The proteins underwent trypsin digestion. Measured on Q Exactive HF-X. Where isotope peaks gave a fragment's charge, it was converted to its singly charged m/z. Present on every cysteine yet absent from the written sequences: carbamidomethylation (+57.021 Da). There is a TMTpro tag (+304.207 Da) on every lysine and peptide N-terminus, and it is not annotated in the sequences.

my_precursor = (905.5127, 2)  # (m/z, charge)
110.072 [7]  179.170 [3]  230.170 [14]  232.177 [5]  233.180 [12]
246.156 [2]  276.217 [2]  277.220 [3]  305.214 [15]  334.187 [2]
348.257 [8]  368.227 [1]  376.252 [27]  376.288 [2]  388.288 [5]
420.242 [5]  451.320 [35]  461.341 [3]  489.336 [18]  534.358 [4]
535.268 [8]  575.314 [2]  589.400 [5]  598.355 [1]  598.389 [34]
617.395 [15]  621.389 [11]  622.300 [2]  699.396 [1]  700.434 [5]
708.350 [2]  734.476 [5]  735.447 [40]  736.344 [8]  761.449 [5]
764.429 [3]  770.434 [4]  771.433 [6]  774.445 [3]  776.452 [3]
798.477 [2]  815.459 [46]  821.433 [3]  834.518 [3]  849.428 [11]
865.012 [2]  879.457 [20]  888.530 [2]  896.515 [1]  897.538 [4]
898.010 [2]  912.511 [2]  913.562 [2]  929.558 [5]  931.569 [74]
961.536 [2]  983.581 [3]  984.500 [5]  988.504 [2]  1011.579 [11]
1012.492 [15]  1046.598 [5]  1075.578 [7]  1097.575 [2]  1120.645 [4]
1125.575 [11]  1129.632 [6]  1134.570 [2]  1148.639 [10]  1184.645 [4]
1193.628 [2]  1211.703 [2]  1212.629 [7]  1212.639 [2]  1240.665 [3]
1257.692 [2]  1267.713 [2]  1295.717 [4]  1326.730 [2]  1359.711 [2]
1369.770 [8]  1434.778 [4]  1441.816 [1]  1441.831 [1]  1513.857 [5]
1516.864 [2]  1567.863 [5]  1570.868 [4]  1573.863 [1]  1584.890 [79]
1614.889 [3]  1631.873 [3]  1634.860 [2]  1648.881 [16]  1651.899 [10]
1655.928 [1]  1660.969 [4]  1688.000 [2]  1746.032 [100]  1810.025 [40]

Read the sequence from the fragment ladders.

Precursor: m/z 905.5127; charge: 2+; neutral mass: 1809.011 Da.

Beginning at water plus a proton (19.018), read the y ions from the C-terminus:
y1 451.320: +432.302 = K(+304.21)
y2 598.389: +147.069 = F
y3 735.447: +137.058 = H
y4 834.518: +99.071 = V
y5 931.569: +97.051 = P
y6 1046.598: +115.029 = D
y7 1193.628: +147.030 = M(+15.99)
y9 1434.778: +241.150 = a gap that may be L/I + Q (this step gives no order)
What remains between the final y ion and the whole peptide (MH+)? 375.24 = A with the terminal +304.21

b ladder from the N-terminus, baseline proton = 1.007:
b1 376.252: +375.245 = A with the terminal +304.21
b2 489.336: +113.084 = L/I
b3 617.395: +128.059 = Q
b4 764.429: +147.034 = M(+15.99)
b5 879.457: +115.028 = D
b7 1075.578: +196.121 = a gap that may be P + V (this step gives no order)
b8 1212.639: +137.061 = H
b9 1359.711: +147.072 = F
Delta mass, final b ion to full peptide (MH+ minus water): 432.30 = K(+304.21)

The matching peptide is ALQM[+15.9949]DPVHFK; 1809.010 Da is its calculated mass. The mass differences alone cannot distinguish L from I.

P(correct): 99%
Peaks accounted for: immonium H 110.07, intact tag 305.21, int. PVH 334.19, a1 348.26, b1 376.25, y1 451.32, a2 461.34, b2 489.34, a3 589.40, y2 598.39, b3 617.40, b4-CH4SO 700.43, y3 735.45, b4 764.43, b5-CH4SO 815.46, y4 834.52, b5 879.46, parent-H2O++ 896.52, b6-CH4SO 912.51, y5 931.57, b7-CH4SO 1011.58, y6 1046.60, b7 1075.58, y7-CH4SO 1129.63, b8-CH4SO 1148.64, a8 1184.65, y7 1193.63, b8 1212.64, y8-CH4SO 1257.69, b9 1359.71, y9 1434.78, parent 1810.03